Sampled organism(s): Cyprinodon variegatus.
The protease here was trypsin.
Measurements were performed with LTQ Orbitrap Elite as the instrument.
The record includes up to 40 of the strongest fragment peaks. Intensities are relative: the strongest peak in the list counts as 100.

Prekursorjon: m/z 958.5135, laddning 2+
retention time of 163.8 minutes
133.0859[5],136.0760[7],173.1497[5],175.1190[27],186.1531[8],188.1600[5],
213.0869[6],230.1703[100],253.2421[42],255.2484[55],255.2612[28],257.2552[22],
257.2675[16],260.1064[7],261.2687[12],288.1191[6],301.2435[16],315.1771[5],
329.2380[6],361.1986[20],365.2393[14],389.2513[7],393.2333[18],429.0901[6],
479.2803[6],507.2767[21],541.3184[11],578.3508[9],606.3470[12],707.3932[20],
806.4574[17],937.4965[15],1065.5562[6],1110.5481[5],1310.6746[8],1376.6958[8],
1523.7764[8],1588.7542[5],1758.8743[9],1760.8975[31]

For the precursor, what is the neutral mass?
The expression (m/z − 1.00728) × 2 evaluates to 1915.012 Da.

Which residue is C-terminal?
R, that is, arginine.

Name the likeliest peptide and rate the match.
  (+229.16)-YNVTVMQYIGETLR (prob. 0.99)

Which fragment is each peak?
175.12 = y1 +R | 389.25 = y3 +TL | 1110.55 = y9 | 1310.67 = y11 +TV | 1523.78 = y13 +NV | 393.23 = b1 +(+229.16)-Y | 507.28 = b2 +N | 606.35 = b3 +V | 707.39 = b4 +T | 806.46 = b5 +V | 937.50 = b6 +M | 1065.56 = b7 +Q | 365.24 = a1 | 479.28 = a2 | 578.35 = a3 | 288.12 = internal-GET | 136.08 = imm(Y) | 230.17 = cleaved tag

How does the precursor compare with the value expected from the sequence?
The deviation from the calculated m/z of 958.5111 is +2.5 ppm.